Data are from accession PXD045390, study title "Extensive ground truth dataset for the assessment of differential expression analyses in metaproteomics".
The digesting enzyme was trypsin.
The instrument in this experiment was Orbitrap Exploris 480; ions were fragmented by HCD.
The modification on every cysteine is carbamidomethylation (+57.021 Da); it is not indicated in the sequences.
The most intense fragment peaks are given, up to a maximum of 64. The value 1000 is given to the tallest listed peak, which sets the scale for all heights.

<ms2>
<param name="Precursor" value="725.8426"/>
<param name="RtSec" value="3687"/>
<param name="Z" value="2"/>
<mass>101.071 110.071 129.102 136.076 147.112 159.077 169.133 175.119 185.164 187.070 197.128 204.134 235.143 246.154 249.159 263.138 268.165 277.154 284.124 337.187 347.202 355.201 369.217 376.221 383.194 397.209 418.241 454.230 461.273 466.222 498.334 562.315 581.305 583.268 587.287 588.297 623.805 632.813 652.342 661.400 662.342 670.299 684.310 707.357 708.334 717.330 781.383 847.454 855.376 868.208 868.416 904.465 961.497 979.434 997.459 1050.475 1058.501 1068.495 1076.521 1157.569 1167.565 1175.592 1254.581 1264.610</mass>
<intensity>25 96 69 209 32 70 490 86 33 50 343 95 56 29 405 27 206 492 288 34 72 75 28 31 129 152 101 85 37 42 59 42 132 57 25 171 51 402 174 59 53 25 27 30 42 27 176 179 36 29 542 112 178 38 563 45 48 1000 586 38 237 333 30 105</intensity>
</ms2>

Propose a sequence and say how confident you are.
{"DAPVAESEAYATAR": "99%"}

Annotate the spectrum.
175.119 = y1; 246.154 = y2; 347.202 = y3; 418.241 = y4; 581.305 = y5; 652.342 = y6; 781.383 = y7; 868.416 = y8; 997.459 = y9; 1068.495 = y10; 1167.565 = y11; 1264.610 = y12; 632.813 = y12++; 187.070 = b2; 284.124 = b3; 383.194 = b4; 454.230 = b5; 583.268 = b6; 670.299 = b7; 1050.475 = y10-H2O; 623.805 = y12-H2O++; 159.077 = a2; 717.330 = p-NH3++; 169.133 = int(PV-CO); 197.128 = int(PV); 268.165 = int(APV); 397.209 = int(PVAE); 136.076 = immonium Y
Another precursor seems to contribute: LYVDGGPSTTGTVGK [z=2] - 147.112 = y1; 204.134 = y2; 277.154 = b2; 376.221 = b3; 461.273 = y5; 847.454 = y9; 961.497 = y11; 1076.521 = y12; 1175.592 = y13